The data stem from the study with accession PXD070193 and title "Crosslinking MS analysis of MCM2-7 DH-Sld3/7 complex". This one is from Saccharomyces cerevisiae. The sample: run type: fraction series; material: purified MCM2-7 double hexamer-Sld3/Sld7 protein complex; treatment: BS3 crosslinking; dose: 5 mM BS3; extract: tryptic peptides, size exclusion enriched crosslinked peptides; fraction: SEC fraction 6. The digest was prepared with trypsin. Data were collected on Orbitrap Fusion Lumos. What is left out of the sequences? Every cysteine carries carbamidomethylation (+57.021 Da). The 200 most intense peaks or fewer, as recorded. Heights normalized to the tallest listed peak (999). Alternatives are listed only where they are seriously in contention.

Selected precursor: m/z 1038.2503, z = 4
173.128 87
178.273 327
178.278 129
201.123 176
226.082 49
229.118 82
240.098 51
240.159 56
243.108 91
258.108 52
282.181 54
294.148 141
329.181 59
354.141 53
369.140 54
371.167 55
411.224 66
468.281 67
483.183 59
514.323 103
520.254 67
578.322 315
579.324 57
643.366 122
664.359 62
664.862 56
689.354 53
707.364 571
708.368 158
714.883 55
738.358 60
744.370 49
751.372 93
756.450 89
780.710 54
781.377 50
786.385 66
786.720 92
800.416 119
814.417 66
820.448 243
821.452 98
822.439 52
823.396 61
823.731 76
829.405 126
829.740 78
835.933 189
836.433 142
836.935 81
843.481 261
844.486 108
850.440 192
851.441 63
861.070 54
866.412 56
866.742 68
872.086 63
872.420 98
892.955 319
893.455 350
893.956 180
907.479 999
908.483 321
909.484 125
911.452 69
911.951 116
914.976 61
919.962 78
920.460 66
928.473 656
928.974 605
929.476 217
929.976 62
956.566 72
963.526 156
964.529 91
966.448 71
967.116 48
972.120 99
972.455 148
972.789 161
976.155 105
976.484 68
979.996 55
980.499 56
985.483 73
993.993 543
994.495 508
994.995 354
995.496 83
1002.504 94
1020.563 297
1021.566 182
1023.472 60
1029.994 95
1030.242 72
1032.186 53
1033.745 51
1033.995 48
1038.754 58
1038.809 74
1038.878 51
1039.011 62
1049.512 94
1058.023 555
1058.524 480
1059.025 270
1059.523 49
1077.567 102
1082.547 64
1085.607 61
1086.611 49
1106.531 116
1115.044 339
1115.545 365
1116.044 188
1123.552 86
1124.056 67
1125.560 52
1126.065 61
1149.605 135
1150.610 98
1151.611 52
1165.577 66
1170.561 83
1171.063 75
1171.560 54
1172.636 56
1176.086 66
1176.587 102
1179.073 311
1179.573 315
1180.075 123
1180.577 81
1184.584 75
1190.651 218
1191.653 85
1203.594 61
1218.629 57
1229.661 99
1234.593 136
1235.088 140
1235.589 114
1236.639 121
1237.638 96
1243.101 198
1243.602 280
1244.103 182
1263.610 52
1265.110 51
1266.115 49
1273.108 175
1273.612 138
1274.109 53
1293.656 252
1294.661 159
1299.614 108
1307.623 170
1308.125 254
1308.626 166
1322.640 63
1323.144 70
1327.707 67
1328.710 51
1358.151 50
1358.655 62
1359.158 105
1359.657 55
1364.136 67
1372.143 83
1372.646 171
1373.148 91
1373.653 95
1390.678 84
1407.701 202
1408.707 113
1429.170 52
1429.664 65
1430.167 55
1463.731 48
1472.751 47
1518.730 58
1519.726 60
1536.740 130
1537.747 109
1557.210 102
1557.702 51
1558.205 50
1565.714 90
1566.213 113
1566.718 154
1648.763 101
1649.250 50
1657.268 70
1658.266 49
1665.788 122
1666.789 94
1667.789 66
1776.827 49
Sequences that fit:
1) DISIANHVINIHTGNANAMQNQQEENGSEISIEKM(+15.99)KR	90%
Modifications: oxidation on M35 | Theoretical neutral mass: 4148.9968 Da | Error: -5.9 ppm | Cleavages seen: 22 of 36 | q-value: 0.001 | Taxon: Saccharomyces cerevisiae | Observed mass: 4148.972 Da
Fragment matches:
  928.473 b18++
  928.974 b18++ isotope
  1058.023 b20++
  993.993 b19++
  994.495 b19++ isotope
  1058.524 b20++ isotope
  1115.545 b21++ isotope
  994.995 b19++ 2nd isotope
  893.455 b17++ isotope
  1115.044 b21++
  892.955 b17++
  1179.573 b22++ isotope
  1179.073 b22++
  1243.602 b23++ isotope
  1059.025 b20++ 2nd isotope
  1308.125 b24++ isotope
  1190.651 b11
  929.476 b18++ 2nd isotope
  1243.101 b23++
  850.440 b8
  835.933 b16++
  1116.044 b21++ 2nd isotope
  1244.103 b23++ 2nd isotope
  893.956 b17++ 2nd isotope
  201.123 a2
  1372.646 b25++ isotope
  1307.623 b24++
  1308.626 b24++ 2nd isotope
  972.789 b27+++ 2nd isotope
  963.526 b9
  1566.718 b29++ 2nd isotope
  972.455 b27+++ isotope
  836.433 b16++ isotope
  1235.088 b23-NH3++ isotope
  1234.593 b23-NH3++
  1180.075 b22++ 2nd isotope
  800.416 b15++
  1106.531 b21-NH3++
  1235.589 b23-NH3++ 2nd isotope
  1566.213 b29++ isotope
  1077.567 b10
  1557.210 b29-NH3++
  972.120 b27+++
  872.420 b24+++ isotope
  1373.653 b25++ 3rd isotope
  1049.512 b20-NH3++
  751.372 b7
  786.720 b22+++ isotope
  243.108 internal-QN
  964.529 b9 isotope
  1373.148 b25++ 2nd isotope
  1565.714 b29++
  1191.653 b11 isotope
  1170.561 b22-NH3++
  1372.143 b25++
  995.496 b19++ 3rd isotope
  229.118 b2
  1180.577 b22++ 3rd isotope
  836.935 b16++ 2nd isotope
  919.962 b18-NH3++
  1171.063 b22-NH3++ isotope
  985.483 b19-NH3++
  1657.268 b31-NH3++
  1327.707 b12
  920.460 b18-NH3++ isotope
  411.224 b4-H2O
  786.385 b22+++
  1429.664 b26++ isotope
  872.086 b24+++
  851.441 b8 isotope
  929.976 b18++ 3rd isotope
  664.359 b12++
  1172.636 b11-H2O
  664.862 b12++ isotope
  371.167 internal-QNQ
  1430.167 b26++ 2nd isotope
  714.883 b13++
  1171.560 b22-NH3++ 2nd isotope
  1429.170 b26++
  258.108 internal-QE
  1328.710 b12 isotope
  240.098 internal-QE-H2O
  1557.702 b29-NH3++ isotope
  1033.745 precursor-H2O++++
  1558.205 b29-NH3++ 2nd isotope
  1059.523 b20++ 3rd isotope
  1776.827 y15-NH3
  1033.995 precursor-NH3++++